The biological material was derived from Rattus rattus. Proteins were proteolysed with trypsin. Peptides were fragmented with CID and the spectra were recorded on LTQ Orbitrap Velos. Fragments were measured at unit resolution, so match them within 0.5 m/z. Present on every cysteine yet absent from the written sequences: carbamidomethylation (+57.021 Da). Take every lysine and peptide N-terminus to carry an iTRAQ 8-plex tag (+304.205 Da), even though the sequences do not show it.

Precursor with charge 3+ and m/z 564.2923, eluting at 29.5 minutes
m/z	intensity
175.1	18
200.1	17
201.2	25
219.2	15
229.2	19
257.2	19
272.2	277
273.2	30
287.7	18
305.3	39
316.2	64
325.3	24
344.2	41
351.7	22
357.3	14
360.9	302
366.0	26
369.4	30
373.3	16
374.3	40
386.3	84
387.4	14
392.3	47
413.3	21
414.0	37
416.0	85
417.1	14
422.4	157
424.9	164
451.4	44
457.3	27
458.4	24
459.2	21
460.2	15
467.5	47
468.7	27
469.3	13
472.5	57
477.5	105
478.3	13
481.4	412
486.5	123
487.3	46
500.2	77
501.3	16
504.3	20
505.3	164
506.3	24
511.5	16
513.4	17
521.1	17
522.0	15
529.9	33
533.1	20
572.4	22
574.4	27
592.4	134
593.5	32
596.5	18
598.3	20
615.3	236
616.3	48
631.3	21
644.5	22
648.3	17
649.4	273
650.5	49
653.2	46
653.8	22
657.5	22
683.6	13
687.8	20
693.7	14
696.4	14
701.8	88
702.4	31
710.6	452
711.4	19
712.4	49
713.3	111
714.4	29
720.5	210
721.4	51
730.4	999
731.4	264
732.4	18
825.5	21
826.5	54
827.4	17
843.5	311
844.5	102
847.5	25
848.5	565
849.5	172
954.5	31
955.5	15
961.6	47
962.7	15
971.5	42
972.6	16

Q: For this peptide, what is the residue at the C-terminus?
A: R (arginine).

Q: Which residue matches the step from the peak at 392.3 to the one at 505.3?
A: Spacing 113.0 -> leucine or isoleucine (L/I), residue mass 113.1.

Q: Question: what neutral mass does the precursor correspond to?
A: The neutral mass is 1689.855 Da, from (m/z − 1.00728) × 3.

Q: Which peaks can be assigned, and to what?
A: 272.2: y2; 386.3: y3; 615.3: y5; 730.4: y6; 843.5: y7; 422.4: y7++; 971.5: y8; 486.5: y8++; 392.3: b1; 505.3: b2; 592.4: b3; 649.4: b4; 720.5: b5; 360.9: b5++; 848.5: b6; 424.9: b6++; 961.6: b7; 481.4: b7++; 710.6: b11++; 713.3: y6-NH3; 825.5: y7-H2O; 574.4: b3-H2O; 702.4: b5-H2O; 416.0: b6-H2O++; 477.5: a2 or y8-H2O++; 387.4: y3 iso1; 506.3: b2 iso1; 593.5: b3 iso1; 616.3: y5 iso1; 714.4: y6-NH3 iso1; 721.4: b5 iso1; 731.4: y6 iso1; 844.5: y7 iso1; 849.5: b6 iso1; 962.7: b7 iso1; 972.6: y8 iso1

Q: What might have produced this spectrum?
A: SLSGAQIDDNNPR
Match probability: 99%
Alternative assignments: none

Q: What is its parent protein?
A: Dihydropyrimidinase-related protein 1 (Crmp1, Q62950, Rattus norvegicus), residues 540 to 552.